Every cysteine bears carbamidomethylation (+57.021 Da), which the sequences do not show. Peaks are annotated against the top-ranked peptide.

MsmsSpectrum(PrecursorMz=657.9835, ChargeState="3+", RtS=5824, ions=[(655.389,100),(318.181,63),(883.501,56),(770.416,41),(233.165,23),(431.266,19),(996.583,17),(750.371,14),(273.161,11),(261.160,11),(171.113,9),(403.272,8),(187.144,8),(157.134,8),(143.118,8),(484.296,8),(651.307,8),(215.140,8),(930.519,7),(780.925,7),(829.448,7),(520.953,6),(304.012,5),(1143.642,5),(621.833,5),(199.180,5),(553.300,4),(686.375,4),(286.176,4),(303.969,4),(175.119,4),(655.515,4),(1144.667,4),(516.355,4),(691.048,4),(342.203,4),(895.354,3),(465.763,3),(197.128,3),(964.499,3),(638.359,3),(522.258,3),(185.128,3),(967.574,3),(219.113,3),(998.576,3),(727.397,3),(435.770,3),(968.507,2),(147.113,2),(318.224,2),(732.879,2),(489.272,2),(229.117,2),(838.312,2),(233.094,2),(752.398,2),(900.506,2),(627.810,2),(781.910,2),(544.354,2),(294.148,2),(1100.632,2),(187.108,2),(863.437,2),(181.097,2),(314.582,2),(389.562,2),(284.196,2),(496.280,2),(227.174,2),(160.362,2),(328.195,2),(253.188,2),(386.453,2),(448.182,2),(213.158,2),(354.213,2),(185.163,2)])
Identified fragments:
147.113	y1
233.094	b2
294.148	y2
522.258	y4
651.307	y5
686.375	y6-64
750.371	y6
895.354	b8
900.506	y8-64
964.499	y8
Likeliest peptide: MTDIM[Oxidation]TEGITIVEDIM[Oxidation]K
Confidence in the match: 0.85
Modified residues: oxidation on M5 and oxidation on M16; Monoisotopic mass: 1970.9251 Da; Mass error: +1.8 ppm; Explained intensity: 7%; Source protein: Syntaxin-binding protein 1 (stxbp1a, A0A0R4IQM9); Residues: 47-63; Taxon: Danio rerio; Precursor neutral mass: 1970.929 Da; Residues whose order the peaks leave open: M1-T2, D3-G8, T10-I11, D14-I15
Probable second peptide in the scan: GLFIIDPNGIVR, charge 2, m/z 657.38; its peaks: b2 171.113, y1 175.119, b3 318.181, b4 431.266, y6 655.389, y7 770.416, y8 883.501, y9 996.583, y10 1143.642

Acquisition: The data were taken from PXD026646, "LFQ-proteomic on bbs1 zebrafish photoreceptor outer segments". Derived from Danio rerio. Recorded for this sample: material: photoreceptor outer segments (retina); genotype: bbs1 knockout; time: adult, 5 months; extract: sucrose gradient enriched outer segments. Digested with trypsin. Acquired on Q Exactive HF with HCD.